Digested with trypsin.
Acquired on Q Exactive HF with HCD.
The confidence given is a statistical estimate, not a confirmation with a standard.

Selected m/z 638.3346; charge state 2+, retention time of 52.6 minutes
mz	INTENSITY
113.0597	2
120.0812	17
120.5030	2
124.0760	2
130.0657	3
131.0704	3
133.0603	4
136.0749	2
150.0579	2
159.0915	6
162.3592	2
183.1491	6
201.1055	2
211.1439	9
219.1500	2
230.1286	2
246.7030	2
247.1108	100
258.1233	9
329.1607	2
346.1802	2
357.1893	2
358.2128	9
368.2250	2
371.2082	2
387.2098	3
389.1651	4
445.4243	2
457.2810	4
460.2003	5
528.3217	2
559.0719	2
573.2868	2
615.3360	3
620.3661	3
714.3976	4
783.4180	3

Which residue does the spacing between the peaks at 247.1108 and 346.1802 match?
The two peaks differ by 99.0694; this matches valine (V), residue mass 99.0684.

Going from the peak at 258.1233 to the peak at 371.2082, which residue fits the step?
The difference is 113.0849, which corresponds to leucine or isoleucine (L/I), residue mass 113.0841.

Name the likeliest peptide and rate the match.
* WAIMAPIFVPM (99%)

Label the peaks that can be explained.
  150.0579 y1
  247.1108 y2
  346.1802 y3
  258.1233 b2
  371.2082 b3
  573.2868 b5
  783.4180 b7
  230.1286 a2
  183.1491 internal PI-CO
  211.1439 internal PI
  358.2128 internal PIF
  457.2810 internal PIFV
  120.0812 F immonium
  159.0915 W immonium

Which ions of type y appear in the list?
y1, y2 and y3.